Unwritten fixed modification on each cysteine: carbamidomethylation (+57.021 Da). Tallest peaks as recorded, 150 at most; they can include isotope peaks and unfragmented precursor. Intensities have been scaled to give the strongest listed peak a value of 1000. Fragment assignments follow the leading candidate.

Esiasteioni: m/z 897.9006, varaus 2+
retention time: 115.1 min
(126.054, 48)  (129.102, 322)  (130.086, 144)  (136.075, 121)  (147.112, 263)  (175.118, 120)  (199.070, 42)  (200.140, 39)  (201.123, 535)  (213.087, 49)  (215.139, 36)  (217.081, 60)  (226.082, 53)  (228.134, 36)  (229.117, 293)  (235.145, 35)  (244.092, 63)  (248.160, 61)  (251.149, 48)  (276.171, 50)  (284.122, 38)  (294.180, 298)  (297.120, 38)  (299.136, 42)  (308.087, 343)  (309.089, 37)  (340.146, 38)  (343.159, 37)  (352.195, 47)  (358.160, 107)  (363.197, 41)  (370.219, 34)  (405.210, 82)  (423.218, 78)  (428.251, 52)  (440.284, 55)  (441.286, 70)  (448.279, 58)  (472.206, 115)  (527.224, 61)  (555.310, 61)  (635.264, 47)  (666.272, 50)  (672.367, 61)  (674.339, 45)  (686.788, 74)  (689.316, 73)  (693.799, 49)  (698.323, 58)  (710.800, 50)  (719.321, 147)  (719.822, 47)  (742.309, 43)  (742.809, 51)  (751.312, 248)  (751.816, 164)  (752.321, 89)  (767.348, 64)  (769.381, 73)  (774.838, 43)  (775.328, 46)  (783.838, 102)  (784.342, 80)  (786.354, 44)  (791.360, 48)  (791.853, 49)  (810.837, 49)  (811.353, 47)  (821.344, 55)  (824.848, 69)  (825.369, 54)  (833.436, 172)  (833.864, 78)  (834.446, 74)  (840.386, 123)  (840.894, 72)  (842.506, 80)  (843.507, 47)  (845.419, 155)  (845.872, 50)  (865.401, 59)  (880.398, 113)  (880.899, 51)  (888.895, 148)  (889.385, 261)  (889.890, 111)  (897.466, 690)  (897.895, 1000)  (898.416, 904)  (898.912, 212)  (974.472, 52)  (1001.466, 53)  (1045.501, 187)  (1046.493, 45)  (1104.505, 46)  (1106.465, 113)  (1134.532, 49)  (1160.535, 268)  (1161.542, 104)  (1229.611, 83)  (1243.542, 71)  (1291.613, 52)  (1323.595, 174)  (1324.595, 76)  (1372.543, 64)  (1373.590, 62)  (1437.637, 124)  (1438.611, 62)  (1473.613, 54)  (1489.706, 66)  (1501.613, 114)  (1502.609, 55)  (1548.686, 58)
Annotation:
ion	m/z
y1 +K	147.112
y2 +F	294.180
y3 +E	423.218
y5 +HE	689.316
y6 +R	845.419
y7 +E	974.472
y8 +A	1045.501
y9 +D	1160.535
y10 +Y	1323.595
y11 +N	1437.637
y11^2	719.321
y12^2 +E	783.838
y13^2 +L	840.386
b2 +DL	229.117
b3 +E	358.160
b4 +N	472.206
b5 +Y	635.264
b9	1106.465
b10 +H	1243.542
b11^2 +E	686.788
b12 +E	1501.613
b12^2	751.312
b13^2 +F	824.848
y1-H2O	129.102
y1-NH3	130.086
y2-H2O	276.171
y3-H2O	405.210
y11-NH3^2	710.800
y12-H2O	1548.686
y12-H2O^2	774.838
y12-NH3^2	775.328
b3-H2O	340.146
b12-H2O^2	742.309
b12-NH3^2	742.809
a2	201.123
a12	1473.613
prec-H2O^2	888.895
prec-NH3^2	889.385
prec^2	897.895
EN-H2O internal	226.082
EN internal	244.092
immonium Y	136.075
y11^2 isotope	719.822
b12^2 isotope	751.816
b12^2 2nd isotope	752.321
y12^2 isotope	784.342
y13^2 isotope	840.894
prec-NH3^2 isotope	889.890
y9 isotope	1161.542
y10 isotope	1324.595
b12 isotope	1502.609
Peptide: DLENYDAERHEEFK
Confidence in the match: high
Modified residues: none
Chemical formula: C77H111N21O29
Monoisotopic mass: 1793.7857 Da
Matched intensity: 57%
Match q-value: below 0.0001
From protein: Nucleobindin-1 (nucb1, A0A8M2BBG2)
Protein positions: 157-170
Protein's organism: Danio rerio
Residues whose order the peaks leave open: none

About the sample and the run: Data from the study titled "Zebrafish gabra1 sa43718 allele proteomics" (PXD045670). Taxonomy: Danio rerio. The sample: material: whole brain homogenate. Proteolysis: trypsin. The instrument used was Q Exactive.